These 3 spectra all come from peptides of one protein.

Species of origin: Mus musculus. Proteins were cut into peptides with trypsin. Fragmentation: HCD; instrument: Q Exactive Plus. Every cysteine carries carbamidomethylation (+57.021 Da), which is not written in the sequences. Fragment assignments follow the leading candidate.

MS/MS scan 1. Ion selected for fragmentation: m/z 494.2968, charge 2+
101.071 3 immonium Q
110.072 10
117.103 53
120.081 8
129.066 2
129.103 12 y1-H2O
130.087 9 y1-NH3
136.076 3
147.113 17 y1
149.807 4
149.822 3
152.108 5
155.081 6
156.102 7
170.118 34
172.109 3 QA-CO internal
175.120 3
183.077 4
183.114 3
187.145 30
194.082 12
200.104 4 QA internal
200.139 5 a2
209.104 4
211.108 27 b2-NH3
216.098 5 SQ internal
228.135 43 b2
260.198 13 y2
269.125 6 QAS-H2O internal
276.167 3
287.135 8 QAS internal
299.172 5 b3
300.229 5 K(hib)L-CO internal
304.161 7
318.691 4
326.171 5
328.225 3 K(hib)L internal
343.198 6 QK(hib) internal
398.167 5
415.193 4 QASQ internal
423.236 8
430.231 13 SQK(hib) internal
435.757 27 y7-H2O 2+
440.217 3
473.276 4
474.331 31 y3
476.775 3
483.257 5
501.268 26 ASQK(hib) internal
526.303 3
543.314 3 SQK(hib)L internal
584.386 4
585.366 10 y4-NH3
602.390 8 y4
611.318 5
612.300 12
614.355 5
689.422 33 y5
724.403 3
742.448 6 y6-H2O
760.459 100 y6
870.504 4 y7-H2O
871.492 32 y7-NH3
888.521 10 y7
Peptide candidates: {"VQASQK(hib)LK": 0.90}

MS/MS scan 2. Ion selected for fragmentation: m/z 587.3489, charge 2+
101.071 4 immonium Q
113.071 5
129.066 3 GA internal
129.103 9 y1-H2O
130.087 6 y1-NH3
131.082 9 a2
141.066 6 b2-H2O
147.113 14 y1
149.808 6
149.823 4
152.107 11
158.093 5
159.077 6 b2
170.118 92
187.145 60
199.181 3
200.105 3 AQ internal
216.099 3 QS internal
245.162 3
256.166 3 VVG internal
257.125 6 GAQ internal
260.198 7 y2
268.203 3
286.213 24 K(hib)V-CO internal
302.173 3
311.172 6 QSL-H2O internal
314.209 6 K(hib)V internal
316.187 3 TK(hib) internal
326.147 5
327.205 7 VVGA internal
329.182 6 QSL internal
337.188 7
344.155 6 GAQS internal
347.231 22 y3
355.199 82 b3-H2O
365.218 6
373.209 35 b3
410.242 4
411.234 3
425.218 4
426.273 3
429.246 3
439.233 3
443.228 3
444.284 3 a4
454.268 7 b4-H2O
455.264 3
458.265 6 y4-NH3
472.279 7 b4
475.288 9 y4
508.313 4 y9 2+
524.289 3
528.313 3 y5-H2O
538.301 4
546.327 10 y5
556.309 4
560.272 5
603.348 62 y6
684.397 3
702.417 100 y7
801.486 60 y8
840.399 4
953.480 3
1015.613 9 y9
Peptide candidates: {"GTK(hib)VVGAQSLK": 0.90}

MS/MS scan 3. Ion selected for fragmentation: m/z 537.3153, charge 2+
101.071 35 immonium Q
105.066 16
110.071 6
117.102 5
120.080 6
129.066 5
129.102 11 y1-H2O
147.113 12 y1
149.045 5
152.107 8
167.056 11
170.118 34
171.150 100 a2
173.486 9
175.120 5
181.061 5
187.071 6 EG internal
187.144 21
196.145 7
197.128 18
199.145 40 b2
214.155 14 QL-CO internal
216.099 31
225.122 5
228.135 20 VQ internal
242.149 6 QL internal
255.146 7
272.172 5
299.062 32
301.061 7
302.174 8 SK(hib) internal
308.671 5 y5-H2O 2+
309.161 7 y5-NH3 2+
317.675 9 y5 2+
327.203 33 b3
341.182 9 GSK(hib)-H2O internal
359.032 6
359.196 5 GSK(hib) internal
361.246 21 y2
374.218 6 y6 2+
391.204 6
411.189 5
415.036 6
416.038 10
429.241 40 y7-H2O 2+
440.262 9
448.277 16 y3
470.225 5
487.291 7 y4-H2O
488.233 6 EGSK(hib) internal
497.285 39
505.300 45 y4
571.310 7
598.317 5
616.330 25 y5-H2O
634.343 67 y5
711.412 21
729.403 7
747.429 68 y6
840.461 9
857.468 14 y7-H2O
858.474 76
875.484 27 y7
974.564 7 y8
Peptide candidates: {"VVQLEGSK(hib)K": 0.90}

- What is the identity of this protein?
  6-phosphogluconate dehydrogenase, decarboxylating (Pgd, Q9DCD0).

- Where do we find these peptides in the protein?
  GTKVVGAQSLK (49-59), VQASQKLK (298-305), VVQLEGSKK (309-317).

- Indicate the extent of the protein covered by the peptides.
  A total of 28 of 483 residues (6%).